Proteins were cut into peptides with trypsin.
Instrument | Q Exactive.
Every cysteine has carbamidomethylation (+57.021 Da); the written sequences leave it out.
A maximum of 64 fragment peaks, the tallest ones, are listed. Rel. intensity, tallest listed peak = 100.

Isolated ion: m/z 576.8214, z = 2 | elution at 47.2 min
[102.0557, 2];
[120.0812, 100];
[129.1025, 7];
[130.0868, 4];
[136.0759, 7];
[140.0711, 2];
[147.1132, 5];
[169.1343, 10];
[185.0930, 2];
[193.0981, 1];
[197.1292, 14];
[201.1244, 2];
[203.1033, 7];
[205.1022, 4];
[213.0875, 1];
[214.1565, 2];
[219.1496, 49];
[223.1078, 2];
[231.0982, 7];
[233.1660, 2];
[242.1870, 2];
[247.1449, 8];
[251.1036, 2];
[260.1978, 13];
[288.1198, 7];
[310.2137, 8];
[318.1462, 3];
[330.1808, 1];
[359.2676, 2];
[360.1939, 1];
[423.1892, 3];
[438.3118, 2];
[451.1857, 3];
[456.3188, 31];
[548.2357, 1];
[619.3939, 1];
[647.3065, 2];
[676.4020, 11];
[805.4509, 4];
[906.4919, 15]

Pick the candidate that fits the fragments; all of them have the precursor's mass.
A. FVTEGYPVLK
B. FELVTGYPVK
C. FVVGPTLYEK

Answer: A
Matched fragment ions of the b and y series: 8 for A, 1 for B and 3 for C.

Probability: 0.99
Explained peaks:
147.1132  y1
260.1978  y2
359.2676  y3
456.3188  y4
676.4020  y6
805.4509  y7
906.4919  y8
247.1449  b2
129.1025  y1-H2O
130.0868  y1-NH3
242.1870  y2-H2O
438.3118  y4-H2O
330.1808  b3-H2O
219.1496  a2
169.1343  internal PV-CO
197.1292  internal PV
201.1244  internal VT
203.1033  internal TE-CO
213.0875  internal TE-H2O
231.0982  internal TE
288.1198  internal TEG
310.2137  internal PVL
318.1462  internal GYP
360.1939  internal YPV
451.1857  internal TEGY
102.0557  imm(E)
120.0812  imm(F)
136.0759  imm(Y)